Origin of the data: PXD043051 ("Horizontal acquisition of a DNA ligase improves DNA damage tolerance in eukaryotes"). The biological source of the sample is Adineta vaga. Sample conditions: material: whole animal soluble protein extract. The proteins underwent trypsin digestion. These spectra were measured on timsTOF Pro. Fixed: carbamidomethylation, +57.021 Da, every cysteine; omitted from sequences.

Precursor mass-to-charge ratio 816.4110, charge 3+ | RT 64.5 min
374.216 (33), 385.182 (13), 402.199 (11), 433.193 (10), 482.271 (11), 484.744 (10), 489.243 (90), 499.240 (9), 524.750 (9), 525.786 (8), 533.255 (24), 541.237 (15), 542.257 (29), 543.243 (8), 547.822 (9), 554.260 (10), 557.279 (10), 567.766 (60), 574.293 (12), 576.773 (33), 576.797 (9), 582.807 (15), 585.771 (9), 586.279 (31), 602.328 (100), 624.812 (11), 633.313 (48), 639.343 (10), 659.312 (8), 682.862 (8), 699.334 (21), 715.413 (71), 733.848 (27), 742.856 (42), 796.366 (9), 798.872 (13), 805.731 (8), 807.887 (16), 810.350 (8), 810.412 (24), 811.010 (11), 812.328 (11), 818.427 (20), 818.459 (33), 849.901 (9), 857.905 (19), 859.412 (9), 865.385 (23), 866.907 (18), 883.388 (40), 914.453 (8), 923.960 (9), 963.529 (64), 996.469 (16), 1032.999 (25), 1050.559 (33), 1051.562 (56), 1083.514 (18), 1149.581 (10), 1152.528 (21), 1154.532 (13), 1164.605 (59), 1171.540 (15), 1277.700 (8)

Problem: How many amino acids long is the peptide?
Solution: It has 24 residues.

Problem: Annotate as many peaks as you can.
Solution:
- y3, 374.216
- int(SSIN), 402.199
- b10-H2O++, 433.193
- y8++, 482.271
- y4, 489.243
- y9++, 525.786
- b12-H2O++, 533.255
- b6, 541.237
- b12++, 542.257
- y10-NH3++, 574.293
- b13-H2O++, 576.773
- y10++, 582.807
- b13++, 585.771
- y5, 602.328
- b14-H2O++, 633.313
- y11++, 639.343
- y12++, 682.862
- b15++, 699.334
- y6, 715.413
- b16-H2O++, 733.848
- b16++, 742.856
- b9, 796.366
- b17-NH3++, 807.887
- precursor-H2O+++, 810.412
- b18-H2O++, 857.905
- b10-H2O, 865.385
- b18++, 866.907
- b10, 883.388
- b19-H2O++, 914.453
- y8, 963.529
- b11, 996.469
- y9, 1050.559
- b12, 1083.514
- b13-H2O, 1152.528
- y10, 1164.605
- y11, 1277.700

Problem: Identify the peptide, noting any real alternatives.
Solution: TSGGHTPSASISSINSFTLLDAQR
ID confidence: near certain
Alternative assignments: n/a

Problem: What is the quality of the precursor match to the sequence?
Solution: The calculated value is m/z 816.4102, and the resulting error is +1.0 ppm.

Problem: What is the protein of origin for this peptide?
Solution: PH domain-containing protein (EDS130_LOCUS8453, A0A814IPJ6, Adineta ricciae), residues 289 to 312 (not unique: other genes encoding it, 6).

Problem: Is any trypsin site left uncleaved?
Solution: There are none.

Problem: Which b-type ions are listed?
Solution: b6, b9, b10, b11, b12, b13, b15, b16 and b18.